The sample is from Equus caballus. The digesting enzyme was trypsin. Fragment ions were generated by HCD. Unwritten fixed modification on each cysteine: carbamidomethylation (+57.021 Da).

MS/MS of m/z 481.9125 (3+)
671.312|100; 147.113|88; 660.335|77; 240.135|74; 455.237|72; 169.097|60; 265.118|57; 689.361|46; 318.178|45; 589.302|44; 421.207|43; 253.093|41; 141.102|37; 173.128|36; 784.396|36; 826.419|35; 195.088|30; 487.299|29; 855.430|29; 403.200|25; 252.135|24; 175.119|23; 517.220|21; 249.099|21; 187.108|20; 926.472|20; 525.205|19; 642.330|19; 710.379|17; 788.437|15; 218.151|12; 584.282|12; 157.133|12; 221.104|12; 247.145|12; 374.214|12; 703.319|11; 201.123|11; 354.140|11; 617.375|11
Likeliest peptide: KYEPAAISEHGNK
Match probability: 0.99
Runners-up: none close
Modified residues: none
Formula: C63H98N18O21
Theoretical neutral mass: 1442.7154 Da
Specificity: one end was not made by the enzyme
Fragment assignments: 671.312 y6, 147.113 y1, 660.335 b6, 240.135 PAA internal, 455.237 y4, 169.097 PA internal, 318.178 y3, 589.302 b5, 421.207 b3, 141.102 PA-CO internal, 173.128 IS-CO internal, 784.396 y7, 195.088 HG internal, 855.430 y8, 403.200 b3-H2O, 926.472 y9, 642.330 b6-H2O, 584.282 y5, 201.123 IS internal, 354.140 SEH internal